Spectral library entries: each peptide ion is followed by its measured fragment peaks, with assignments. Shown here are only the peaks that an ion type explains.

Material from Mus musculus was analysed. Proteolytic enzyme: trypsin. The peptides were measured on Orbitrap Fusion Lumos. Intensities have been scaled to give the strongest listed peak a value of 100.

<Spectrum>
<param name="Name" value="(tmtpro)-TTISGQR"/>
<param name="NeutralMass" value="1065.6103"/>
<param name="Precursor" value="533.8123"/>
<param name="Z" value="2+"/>
<mass_to_charge>158.092 175.119 286.151 305.214 406.262 430.204 447.230 489.298 507.309 560.315 592.398 620.393 661.362 707.425 764.447</mass_to_charge>
<relInt>22 100 13 22 17 23 17 12 48 12 13 26 13 18 13</relInt>
<label>"y1-17" "y1" "y2-17" "cleaved tag" "b1" "y4-17" "y4" "b2-18" "b2" "y5" "a3" "b3" "y6" "b4" "b5"</label>
</Spectrum>
Confidence: 85%
Alternatives: (tmtpro)-TTLGSQR 15%

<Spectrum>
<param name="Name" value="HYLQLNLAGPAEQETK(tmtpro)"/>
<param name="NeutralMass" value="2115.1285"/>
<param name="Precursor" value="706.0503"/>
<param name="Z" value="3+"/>
<mass_to_charge>110.071 136.075 141.102 155.081 169.097 226.118 240.097 242.149 258.108 273.134 298.139 301.129 305.214 396.202 396.232 414.213 451.319 542.271 552.367 627.360 655.355 663.398 681.409 752.373 769.397 792.442 809.467 882.481 953.518 993.520 1010.539</mass_to_charge>
<relInt>29 14 15 25 25 25 17 9 10 27 19 44 28 37 9 16 100 40 89 9 25 17 47 9 64 18 18 41 19 10 44</relInt>
<label>"imm H" "imm Y" "int. PA-28" "int. GP" "int. PA" "int. AGP" "int. EQ-18" "int. LQ" "int. EQ" "a2" "int. PAE" "b2" "cleaved tag" "b3-18" "y4-18(2+)" "b3" "y1" "b4" "y2" "a5" "b5" "y3-18" "y3" "b6-17" "b6" "y4-17" "y4" "b7" "b8" "b9-17" "b9"</label>
</Spectrum>
Confidence: 99%